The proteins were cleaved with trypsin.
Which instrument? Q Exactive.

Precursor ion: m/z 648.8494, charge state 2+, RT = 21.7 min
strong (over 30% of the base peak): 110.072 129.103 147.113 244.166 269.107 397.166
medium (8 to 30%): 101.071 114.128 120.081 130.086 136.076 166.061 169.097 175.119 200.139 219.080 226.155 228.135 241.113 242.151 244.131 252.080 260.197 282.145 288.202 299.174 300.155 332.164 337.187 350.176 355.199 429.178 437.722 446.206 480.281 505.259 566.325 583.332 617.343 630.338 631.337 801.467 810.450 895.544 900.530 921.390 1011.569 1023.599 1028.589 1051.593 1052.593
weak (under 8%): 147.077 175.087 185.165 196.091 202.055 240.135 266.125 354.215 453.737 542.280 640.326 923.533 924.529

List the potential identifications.
MHQVALHGYIK
Match probability: 99%

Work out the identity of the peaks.
Q immonium = 101.07, H immonium = 110.07, y1-H2O = 129.10, y1-NH3 = 130.09, Y immonium = 136.08, y1 = 147.11, internal QV-CO = 200.14, internal QV = 228.14, a2 = 241.11, y2 = 260.20, internal HQ = 266.13, b2 = 269.11, internal QVA = 299.17, b3 = 397.17, b8^2 = 437.72, y4 = 480.28, y10^2 = 583.33, y5 = 617.34, y7 = 801.47, y8 = 900.53, y9-NH3 = 1011.57, y9 = 1028.59

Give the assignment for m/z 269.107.
The ion observed at m/z 269.107 is b2. It represents the first 2 residues (MH), charge 1+.

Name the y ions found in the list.
y1, y2, y4, y5, y7, y8, y9 and y10.

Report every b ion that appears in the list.
b2, b3 and b8.